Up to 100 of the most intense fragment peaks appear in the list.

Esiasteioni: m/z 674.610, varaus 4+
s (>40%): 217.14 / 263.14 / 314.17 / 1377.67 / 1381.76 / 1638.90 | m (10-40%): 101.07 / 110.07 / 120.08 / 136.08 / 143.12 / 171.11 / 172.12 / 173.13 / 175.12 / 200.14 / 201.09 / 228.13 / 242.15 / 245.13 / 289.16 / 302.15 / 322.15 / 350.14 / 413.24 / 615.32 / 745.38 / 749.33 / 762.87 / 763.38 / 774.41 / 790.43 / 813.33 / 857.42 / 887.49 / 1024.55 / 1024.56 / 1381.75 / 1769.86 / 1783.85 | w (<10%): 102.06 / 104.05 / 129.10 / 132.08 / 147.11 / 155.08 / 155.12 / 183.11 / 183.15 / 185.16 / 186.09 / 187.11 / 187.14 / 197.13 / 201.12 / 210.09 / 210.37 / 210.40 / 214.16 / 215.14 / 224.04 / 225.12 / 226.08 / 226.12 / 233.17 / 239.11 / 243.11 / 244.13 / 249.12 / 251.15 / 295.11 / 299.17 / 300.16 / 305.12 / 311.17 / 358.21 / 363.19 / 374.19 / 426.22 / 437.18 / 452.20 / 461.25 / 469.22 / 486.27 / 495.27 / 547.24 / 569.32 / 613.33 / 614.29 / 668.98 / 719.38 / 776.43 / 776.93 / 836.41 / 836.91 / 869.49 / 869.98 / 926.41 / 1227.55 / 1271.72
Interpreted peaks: 175.12 -> y1+ +R, 289.16 -> y2+ +N, 547.24 -> y4+ +EE, 774.41 -> y6+ +VK, 887.49 -> y7+ +I, 1024.55 -> y8+ +H, 569.32 -> y9++ +L, 1381.76 -> y11+ +PF, 461.25 -> y11+++, 776.43 -> y13++ +GI, 1638.90 -> y14+ +S, 869.49 -> y15++ +V, 245.13 -> b2+ +MI, 486.27 -> b4+ +QI, 615.32 -> b5+ +E, 857.42 -> b7+ +NQ, 217.14 -> a2+, 226.12 -> int VSG-H2O, 244.13 -> int VSG, 358.21 -> int IPF, 495.27 -> int PFLH, 101.07 -> immonium Q, 102.06 -> immonium E, 104.05 -> immonium M, 110.07 -> immonium H, 120.08 -> immonium F
Best hit: MIQIENQTVSGIPFLHIVKEENR
Estimated confidence: 0.99
Not ruled out: n/a
Chemical formula: C119H195N33O36S | Calculated monoisotopic mass: 2694.4163 Da | Taxon: Bacillus subtilis | Precursor neutral mass: 2694.411 Da

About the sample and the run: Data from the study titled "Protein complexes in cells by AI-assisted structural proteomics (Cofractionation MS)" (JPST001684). The sample comes from Bacillus subtilis subsp. subtilis str. 168. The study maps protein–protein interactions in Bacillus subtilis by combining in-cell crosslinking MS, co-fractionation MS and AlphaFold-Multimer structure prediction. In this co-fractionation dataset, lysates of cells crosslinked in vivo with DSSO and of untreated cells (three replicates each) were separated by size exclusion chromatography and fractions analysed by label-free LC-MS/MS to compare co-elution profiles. Recorded for this sample: strain: 168. The enzyme used for digestion was trypsin. Run on Q Exactive.